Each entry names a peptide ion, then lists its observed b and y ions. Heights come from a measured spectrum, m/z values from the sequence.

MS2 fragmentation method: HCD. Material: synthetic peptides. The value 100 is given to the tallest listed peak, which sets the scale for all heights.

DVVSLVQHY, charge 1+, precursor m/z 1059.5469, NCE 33
{215.103, 23.0} [b2+]
{314.171, 29.0} [b3+]
{319.140, 100.0} [y2+]
{401.203, 32.0} [b4+]
{447.199, 22.0} [y3+]
{514.287, 33.0} [b5+]
{546.267, 20.0} [y4+]
{613.356, 26.0} [b6+]
{659.351, 8.0} [y5+]
{741.414, 6.0} [b7+]
{746.383, 16.0} [y6+]
{845.452, 6.0} [y7+]
{878.473, 12.0} [b8+]
{944.520, 6.0} [y8+]

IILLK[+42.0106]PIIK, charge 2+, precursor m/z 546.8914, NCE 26
{147.113, 3.0} [y1+]
{227.175, 51.0} [b2+]
{260.197, 2.0} [y2+]
{340.259, 14.0} [b3+]
{377.265, 3.0} [y6++]
{433.807, 52.0} [y7++]
{453.344, 2.0} [b4+]
{470.334, 23.0} [y4+]
{490.349, 6.0} [y8++]
{623.449, 3.0} [b5+]
{640.439, 26.0} [y5+]
{720.502, 2.0} [b6+]
{753.523, 33.0} [y6+]
{866.607, 100.0} [y7+]
{979.691, 5.0} [y8+]

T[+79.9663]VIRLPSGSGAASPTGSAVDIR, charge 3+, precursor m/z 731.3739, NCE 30
{175.119, 5.0} [y1+]
{288.203, 37.0} [y2+]
{403.230, 3.0} [y3+]
{458.248, 48.0} [y9++]
{501.764, 15.0} [y10++]
{524.763, 4.0} [b10++]
{550.275, 1.0} [b4+]
{560.282, 8.0} [b11++]
{572.801, 1.0} [y12++]
{573.336, 4.0} [y5+]
{595.800, 4.0} [b12++]
{601.312, 4.0} [y13++]
{639.316, 3.0} [b13++]
{660.367, 7.0} [y6+]
{663.359, 2.0} [b5+]
{717.389, 24.0} [y7+]
{765.381, 3.0} [y17++]
{818.437, 20.0} [y8+]
{915.489, 100.0} [y9+]
{956.516, 3.0} [y20++]
{991.497, 3.0} [b9+]
{1002.521, 29.0} [y10+]
{1048.519, 5.0} [b10+]
{1073.559, 10.0} [y11+]
{1119.556, 8.0} [b11+]
{1190.593, 8.0} [b12+]
{1277.625, 9.0} [b13+]

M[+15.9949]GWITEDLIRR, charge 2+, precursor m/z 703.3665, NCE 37
{175.119, 100.0} [y1+]
{205.064, 18.0} [b2+]
{336.711, 18.0} [y5++]
{391.143, 52.0} [b3+]
{401.233, 8.0} [y6++]
{451.756, 12.0} [y7++]
{508.298, 9.0} [y8++]
{557.388, 37.0} [y4+]
{601.338, 25.0} [y9++]
{629.849, 35.0} [y10++]
{672.415, 12.0} [y5+]
{902.505, 25.0} [y7+]
{1015.589, 13.0} [y8+]

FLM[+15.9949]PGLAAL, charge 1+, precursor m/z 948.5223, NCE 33
{203.139, 3.0} [y2+]
{261.160, 24.0} [b2+]
{274.176, 1.0} [y3+]
{408.195, 33.0} [b3+]
{444.282, 2.0} [y5+]
{541.334, 100.0} [y6+]
{562.269, 10.0} [b5+]
{675.353, 5.0} [b6+]
{688.370, 3.0} [y7+]
{746.391, 7.0} [b7+]
{817.428, 2.0} [b8+]

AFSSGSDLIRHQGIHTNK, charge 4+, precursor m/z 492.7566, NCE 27
{147.113, 5.0} [y1+]
{219.113, 21.0} [b2+]
{261.156, 3.0} [y2+]
{306.145, 2.0} [b3+]
{362.203, 2.0} [y3+]
{399.217, 2.0} [y7++]
{439.590, 4.0} [y11+++]
{467.746, 3.0} [y8++]
{499.262, 4.0} [y4+]
{506.943, 2.0} [y13+++]
{525.950, 23.0} [y14+++]
{545.797, 6.0} [y9++]
{554.961, 39.0} [y15+++]
{583.971, 100.0} [y16+++]
{602.339, 12.0} [y10++]
{632.994, 5.0} [y17+++]
{658.881, 7.0} [y11++]
{669.368, 4.0} [y6+]
{716.394, 15.0} [y12++]
{759.910, 11.0} [y13++]
{788.421, 55.0} [y14++]
{797.426, 3.0} [y7+]
{831.937, 16.0} [y15++]
{875.453, 3.0} [y16++]
{934.485, 2.0} [y8+]

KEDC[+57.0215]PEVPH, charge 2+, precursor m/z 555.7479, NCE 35
{156.077, 100.0} [y1+]
{253.130, 65.0} [y2+]
{258.145, 3.0} [b2+]
{267.105, 3.0} [b4++]
{352.198, 4.0} [y3+]
{373.172, 5.0} [b3+]
{380.153, 2.0} [b6++]
{481.241, 1.0} [y4+]
{533.202, 5.0} [b4+]
{578.293, 6.0} [y5+]
{630.255, 1.0} [b5+]
{738.324, 3.0} [y6+]
{759.298, 8.0} [b6+]
{853.351, 3.0} [y7+]
{858.366, 18.0} [b7+]
{955.419, 3.0} [b8+]
{982.393, 2.0} [y8+]

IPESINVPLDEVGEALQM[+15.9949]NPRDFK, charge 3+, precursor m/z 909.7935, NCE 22
{211.144, 9.1} [b2+]
{294.181, 27.3} [y2+]
{340.187, 9.1} [b3+]
{427.219, 9.1} [b4+]
{540.303, 9.1} [b5+]
{753.414, 27.3} [b7+]
{987.983, 100.0} [y17++]
{1037.517, 18.2} [y18++]
{1094.539, 45.4} [y19++]
{1151.081, 9.1} [y20++]
{1194.597, 18.2} [y21++]
{1217.600, 18.2} [b22++]
{1259.118, 18.2} [y22++]

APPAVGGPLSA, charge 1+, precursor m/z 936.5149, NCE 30
{169.097, 31.0} [b2+]
{266.150, 36.0} [b3+]
{337.187, 59.0} [b4+]
{387.224, 22.0} [y4+]
{436.255, 100.0} [b5+]
{444.245, 21.0} [y5+]
{493.277, 45.0} [b6+]
{550.298, 72.0} [b7+]
{600.335, 20.0} [y7+]
{760.435, 26.0} [b9+]
{768.425, 41.0} [y9+]
{847.467, 38.0} [b10+]
{865.478, 74.0} [y10+]

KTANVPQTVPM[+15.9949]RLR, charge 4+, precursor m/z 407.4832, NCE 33
{175.119, 100.0} [y1+]
{208.119, 4.7} [b4++]
{230.150, 7.0} [b2+]
{288.203, 16.3} [y2+]
{301.187, 11.6} [b3+]
{344.700, 39.5} [y5++]
{370.208, 39.5} [b7++]
{371.878, 62.8} [y9+++]
{394.234, 16.3} [y6++]
{415.230, 74.4} [b4+]
{444.758, 93.0} [y7++]
{470.267, 11.6} [b9++]
{500.277, 39.5} [y13+++]
{508.787, 86.0} [y8++]
{514.298, 79.1} [b5+]
{557.313, 95.4} [y9++]
{611.351, 7.0} [b6+]
{688.392, 11.6} [y5+]
{888.508, 2.3} [y7+]

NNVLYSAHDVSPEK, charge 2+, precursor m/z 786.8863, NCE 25
{147.113, 7.0} [y1+]
{229.093, 69.0} [b2+]
{276.155, 1.0} [y2+]
{328.162, 100.0} [b3+]
{373.208, 30.0} [y3+]
{441.246, 30.0} [b4+]
{460.240, 20.0} [y4+]
{559.309, 16.0} [y5+]
{566.767, 5.0} [y10++]
{604.309, 11.0} [b5+]
{623.309, 16.0} [y11++]
{672.843, 34.0} [y12++]
{674.336, 14.0} [y6+]
{691.341, 2.0} [b6+]
{729.865, 13.0} [y13++]
{811.394, 24.0} [y7+]
{882.432, 20.0} [y8+]
{899.437, 5.0} [b8+]
{969.464, 64.0} [y9+]
{1014.464, 13.0} [b9+]
{1113.532, 19.0} [b10+]
{1132.527, 92.0} [y10+]
{1200.564, 26.0} [b11+]
{1245.611, 93.0} [y11+]
{1344.679, 12.0} [y12+]
{1426.660, 8.0} [b13+]

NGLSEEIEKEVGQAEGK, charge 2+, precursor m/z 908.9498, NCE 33
{147.113, 20.0} [y1+]
{172.072, 93.0} [b2+]
{204.134, 95.0} [y2+]
{285.156, 100.0} [b3+]
{333.177, 38.0} [y3+]
{372.188, 23.0} [b4+]
{404.214, 53.0} [y4+]
{501.230, 9.0} [b5+]
{532.273, 10.0} [y5+]
{565.272, 3.0} [b10++]
{589.294, 86.0} [y6+]
{594.317, 2.0} [y11++]
{630.273, 21.0} [b6+]
{643.317, 2.0} [b12++]
{658.838, 7.0} [y12++]
{688.362, 44.0} [y7+]
{707.346, 5.0} [b13++]
{723.360, 11.0} [y13++]
{742.865, 2.0} [b14++]
{766.876, 30.0} [y14++]
{817.405, 38.0} [y8+]
{823.418, 9.0} [y15++]
{851.928, 13.0} [y16++]
{872.400, 11.0} [b8+]
{945.500, 41.0} [y9+]
{1000.495, 4.0} [b9+]
{1074.543, 45.0} [y10+]
{1129.537, 17.0} [b10+]
{1187.627, 28.0} [y11+]
{1228.606, 14.0} [b11+]
{1285.627, 3.0} [b12+]
{1316.669, 19.0} [y12+]
{1413.686, 3.0} [b13+]
{1445.712, 12.0} [y13+]
{1484.723, 3.0} [b14+]
{1532.744, 28.0} [y14+]
{1613.765, 5.0} [b15+]
{1670.787, 1.0} [b16+]